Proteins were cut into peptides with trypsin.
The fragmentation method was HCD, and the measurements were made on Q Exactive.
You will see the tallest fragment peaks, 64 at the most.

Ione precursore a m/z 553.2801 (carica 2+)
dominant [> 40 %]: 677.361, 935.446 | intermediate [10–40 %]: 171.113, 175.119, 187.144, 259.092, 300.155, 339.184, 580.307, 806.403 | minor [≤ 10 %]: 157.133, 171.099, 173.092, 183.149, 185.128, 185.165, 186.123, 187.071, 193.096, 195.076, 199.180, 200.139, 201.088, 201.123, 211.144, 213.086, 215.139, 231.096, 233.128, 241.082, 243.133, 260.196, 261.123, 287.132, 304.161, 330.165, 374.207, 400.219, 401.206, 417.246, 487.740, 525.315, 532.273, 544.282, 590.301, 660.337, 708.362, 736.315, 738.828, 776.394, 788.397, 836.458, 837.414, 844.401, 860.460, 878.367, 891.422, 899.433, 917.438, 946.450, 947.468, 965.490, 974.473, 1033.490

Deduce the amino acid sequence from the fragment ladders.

Charge 2+ and m/z 553.2801 put the neutral mass of the precursor at 1104.546 Da.

The y ions, taken from the C-terminus, build up from water plus a proton (19.018):
y1 175.119: +156.101 = R
y2 304.161: +129.042 = E
y3 417.246: +113.085 = L/I
y4 580.307: +163.061 = Y
y5 677.361: +97.054 = P
y6 806.403: +129.042 = E
y7 935.446: +129.043 = E
Gap between the last y ion and the whole peptide (MH+): 170.11 = a mass that would fit A + V, or G + L/I

b-ion series, N-terminus onward, starting at 1.007 (a proton):
b2 171.113: +170.106 = a mass that would fit A + V, or G + L/I
b3 300.155: +129.042 = E

From these steps alone: {170.106}EEPYLER. Each L may be isoleucine.

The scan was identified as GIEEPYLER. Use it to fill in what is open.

GI weighs 170.106, for the gap of 170.106.
The peptide's calculated mass is 1104.545 Da.

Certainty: secure
Ion assignments:
171.113 b2
175.119 y1
215.139 internal IE-28
231.096 internal EE-28
233.128 internal PY-28
241.082 internal EE-18
243.133 internal IE
259.092 internal EE
261.123 internal PY
287.132 y2-17
300.155 b3
304.161 y2
339.184 y5(2+)
374.207 internal PYL
400.219 y3-17
417.246 y3
580.307 y4
660.337 y5-17
677.361 y5
788.397 y6-18
806.403 y6
917.438 y7-18
935.446 y7